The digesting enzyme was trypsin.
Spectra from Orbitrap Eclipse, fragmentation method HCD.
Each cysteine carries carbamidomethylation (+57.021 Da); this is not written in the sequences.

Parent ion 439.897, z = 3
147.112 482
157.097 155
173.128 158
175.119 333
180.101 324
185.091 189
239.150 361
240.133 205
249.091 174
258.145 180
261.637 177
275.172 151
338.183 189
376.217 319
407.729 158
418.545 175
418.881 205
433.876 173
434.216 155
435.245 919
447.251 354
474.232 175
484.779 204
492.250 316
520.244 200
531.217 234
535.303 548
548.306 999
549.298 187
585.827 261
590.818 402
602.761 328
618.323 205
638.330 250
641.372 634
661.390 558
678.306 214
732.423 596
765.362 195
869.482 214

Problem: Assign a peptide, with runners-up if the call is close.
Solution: M[Oxidation]TTVHAITATQK (prob. 99%)

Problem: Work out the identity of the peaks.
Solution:
m/z 147.112: y1
m/z 180.101: y3-17^2
m/z 185.091: b2-64
m/z 249.091: b2
m/z 258.145: y2-17
m/z 275.172: y2
m/z 338.183: int. TVH
m/z 376.217: y3
m/z 435.245: y8^2
m/z 447.251: y4
m/z 484.779: y9^2
m/z 535.303: y10^2
m/z 548.306: y5
m/z 585.827: y11^2
m/z 661.390: y6
m/z 732.423: y7
m/z 869.482: y8

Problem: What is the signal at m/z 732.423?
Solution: mz=732.423; ion=y7; description=the last 7 residues (AITATQK), charge 1+

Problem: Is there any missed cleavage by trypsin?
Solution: No missed sites.